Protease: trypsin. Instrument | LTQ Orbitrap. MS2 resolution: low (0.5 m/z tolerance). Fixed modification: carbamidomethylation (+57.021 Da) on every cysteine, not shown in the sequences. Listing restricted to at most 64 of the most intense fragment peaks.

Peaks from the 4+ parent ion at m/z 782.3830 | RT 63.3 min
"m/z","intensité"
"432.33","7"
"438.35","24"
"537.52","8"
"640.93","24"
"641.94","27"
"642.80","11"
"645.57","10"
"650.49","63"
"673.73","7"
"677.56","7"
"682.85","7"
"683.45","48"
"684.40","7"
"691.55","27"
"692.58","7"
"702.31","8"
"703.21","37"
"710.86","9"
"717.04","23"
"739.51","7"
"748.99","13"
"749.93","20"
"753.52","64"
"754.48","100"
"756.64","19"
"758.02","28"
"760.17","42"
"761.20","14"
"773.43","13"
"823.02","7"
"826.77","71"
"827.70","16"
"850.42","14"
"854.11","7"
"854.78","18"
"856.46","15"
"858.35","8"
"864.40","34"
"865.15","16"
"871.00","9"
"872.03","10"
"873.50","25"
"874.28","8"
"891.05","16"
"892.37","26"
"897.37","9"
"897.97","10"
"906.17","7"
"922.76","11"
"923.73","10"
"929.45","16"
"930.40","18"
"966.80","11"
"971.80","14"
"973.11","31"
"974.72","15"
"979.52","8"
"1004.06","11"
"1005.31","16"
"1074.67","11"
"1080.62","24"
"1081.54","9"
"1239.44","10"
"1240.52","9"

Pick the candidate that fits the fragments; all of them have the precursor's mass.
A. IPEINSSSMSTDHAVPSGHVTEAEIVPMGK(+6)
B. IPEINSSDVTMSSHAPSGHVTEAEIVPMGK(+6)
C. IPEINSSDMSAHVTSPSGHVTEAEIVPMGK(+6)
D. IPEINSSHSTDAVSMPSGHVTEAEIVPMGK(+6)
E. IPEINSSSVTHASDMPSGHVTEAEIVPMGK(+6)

Answer: C, IPEINSSDMSAHVTSPSGHVTEAEIVPMGK(+6).

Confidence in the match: 0.99
Matched peaks:
438.35  y4
537.52  y5
641.94  b12^2
650.49  y6
683.45  b20^3
691.55  b13^2
758.02  y22^3
760.17  b22^3
823.02  y16^2
826.77  b24^3
850.42  y8
854.11  y25^3
856.46  b8
864.40  b25^3
873.50  y17^2
892.37  y26^3
906.17  b18^2
973.11  y28^3
974.72  b19^2
979.52  y9
1074.67  b10 or b21^2
1080.62  y10
1081.54  y10 13C
1239.44  b24^2